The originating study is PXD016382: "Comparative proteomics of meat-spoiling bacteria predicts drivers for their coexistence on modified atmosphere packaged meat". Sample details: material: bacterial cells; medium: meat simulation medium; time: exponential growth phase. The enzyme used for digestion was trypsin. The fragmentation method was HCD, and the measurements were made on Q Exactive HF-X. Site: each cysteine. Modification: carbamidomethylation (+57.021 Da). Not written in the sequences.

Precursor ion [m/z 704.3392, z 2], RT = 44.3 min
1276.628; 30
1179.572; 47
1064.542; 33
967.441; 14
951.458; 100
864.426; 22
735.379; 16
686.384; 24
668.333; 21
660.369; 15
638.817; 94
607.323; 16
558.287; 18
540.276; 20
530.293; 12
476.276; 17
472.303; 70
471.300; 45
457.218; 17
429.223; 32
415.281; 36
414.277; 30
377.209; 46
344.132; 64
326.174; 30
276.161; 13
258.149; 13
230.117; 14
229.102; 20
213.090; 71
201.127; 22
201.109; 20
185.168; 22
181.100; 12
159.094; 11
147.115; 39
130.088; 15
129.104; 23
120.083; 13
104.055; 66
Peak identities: 104.055 (immonium M), 129.104 (y1-H2O), 130.088 (y1-NH3), 147.115 (y1), 201.109 (a2), 201.127 (internal IS), 213.090 (internal PD), 229.102 (b2), 258.149 (y2-H2O), 276.161 (y2), 326.174 (internal PDI), 344.132 (b3), 377.209 (y3), 429.223 (a4), 457.218 (b4), 476.276 (y4), 607.323 (y5), 638.817 (y11²⁺), 735.379 (y6), 864.426 (y7), 951.458 (y8), 1064.542 (y9), 1179.572 (y10), 1276.628 (y11)
Putative peptide: MPDISEQMVTEK
Estimated confidence: almost certain
Elemental formula: C58H98N14O22S2 | Share of listed intensity explained: 70% | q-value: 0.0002 | From protein: Iron-sulfur oxidase component (lutA, A0A1D2K8Z4) | Protein's organism: Brochothrix thermosphacta